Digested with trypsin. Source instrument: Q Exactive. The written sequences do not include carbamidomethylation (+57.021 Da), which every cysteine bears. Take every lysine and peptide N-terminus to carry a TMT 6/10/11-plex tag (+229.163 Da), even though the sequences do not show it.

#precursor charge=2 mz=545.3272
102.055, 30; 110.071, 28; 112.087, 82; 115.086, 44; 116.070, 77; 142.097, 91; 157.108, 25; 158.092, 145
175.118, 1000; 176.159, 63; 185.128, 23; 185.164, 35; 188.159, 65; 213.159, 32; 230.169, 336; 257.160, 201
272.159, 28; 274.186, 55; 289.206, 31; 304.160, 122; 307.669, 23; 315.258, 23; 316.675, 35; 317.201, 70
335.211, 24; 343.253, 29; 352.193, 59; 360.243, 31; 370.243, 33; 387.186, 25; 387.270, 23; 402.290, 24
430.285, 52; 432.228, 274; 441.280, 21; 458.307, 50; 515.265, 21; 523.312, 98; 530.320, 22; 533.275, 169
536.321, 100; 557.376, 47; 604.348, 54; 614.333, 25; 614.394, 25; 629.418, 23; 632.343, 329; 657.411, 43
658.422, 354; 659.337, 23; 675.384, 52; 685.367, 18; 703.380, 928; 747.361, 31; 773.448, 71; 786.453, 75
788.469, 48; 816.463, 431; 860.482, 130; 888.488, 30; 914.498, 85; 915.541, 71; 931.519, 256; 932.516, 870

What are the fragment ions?
y1 175.118
y2 274.186
y3 387.270
y4 458.307
y5 557.376
y6 658.422
y7 773.448
b1 317.201
b2 432.228
b3 533.275
b4 632.343
b5 703.380
b6 816.463
y1-H2O 157.108
y1-NH3 158.092
y2-NH3 257.160
y3-NH3 370.243
y4-NH3 441.280
b3-H2O 515.265
b4-H2O 614.333
b5-H2O 685.367
a1 289.206
a4 604.348
a5 675.384
a6 788.469
parent-H2O^2+ 536.321
int AI 185.128
int IV-CO 185.164
int IV 213.159
int TVA 272.159
int DTVA 387.186
imm(R-NH3) 112.087
tag ion 230.169

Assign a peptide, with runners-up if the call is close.
SDTVAIVR [confident]

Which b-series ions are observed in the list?
b1, b2, b3, b4, b5 and b6.

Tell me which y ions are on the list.
y1, y2, y3, y4, y5, y6 and y7.

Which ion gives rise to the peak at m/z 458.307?
What appears at m/z 458.307 is y4, namely the last 4 residues (AIVR), charge 1+.